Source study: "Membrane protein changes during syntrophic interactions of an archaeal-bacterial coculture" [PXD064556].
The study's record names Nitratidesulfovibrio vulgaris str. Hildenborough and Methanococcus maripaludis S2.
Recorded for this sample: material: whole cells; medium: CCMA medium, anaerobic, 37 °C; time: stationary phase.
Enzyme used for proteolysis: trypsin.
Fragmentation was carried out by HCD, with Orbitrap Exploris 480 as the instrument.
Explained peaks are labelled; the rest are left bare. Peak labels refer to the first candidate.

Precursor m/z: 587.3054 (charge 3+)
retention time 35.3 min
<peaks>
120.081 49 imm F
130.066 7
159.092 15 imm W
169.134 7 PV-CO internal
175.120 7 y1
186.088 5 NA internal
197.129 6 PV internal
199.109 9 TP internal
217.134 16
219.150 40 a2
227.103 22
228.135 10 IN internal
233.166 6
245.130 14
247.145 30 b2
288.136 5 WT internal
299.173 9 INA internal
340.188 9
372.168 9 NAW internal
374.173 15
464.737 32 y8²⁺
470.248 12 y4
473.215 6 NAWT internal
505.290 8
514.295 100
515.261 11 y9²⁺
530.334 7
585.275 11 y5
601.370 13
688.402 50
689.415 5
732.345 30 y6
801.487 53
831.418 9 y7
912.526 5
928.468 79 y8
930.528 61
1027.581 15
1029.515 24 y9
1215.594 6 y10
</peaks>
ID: VFINAWTPVFDTHGR (99%)
Calculated mass: 1758.8842 Da
Matched intensity: 51%
Bonds covered: 9 of 14
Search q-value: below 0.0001
Measured neutral mass: 1758.894 Da
Order not fixed by the main ion series: V1-F2, I3-A5, T12-G14
Probable second peptide in the scan: FPELSAELLR (2+), giving b2 245.130; b3 374.173; y4 530.334; y5 601.370; y6 688.402; y7 801.487; y8 930.528; y9 1027.581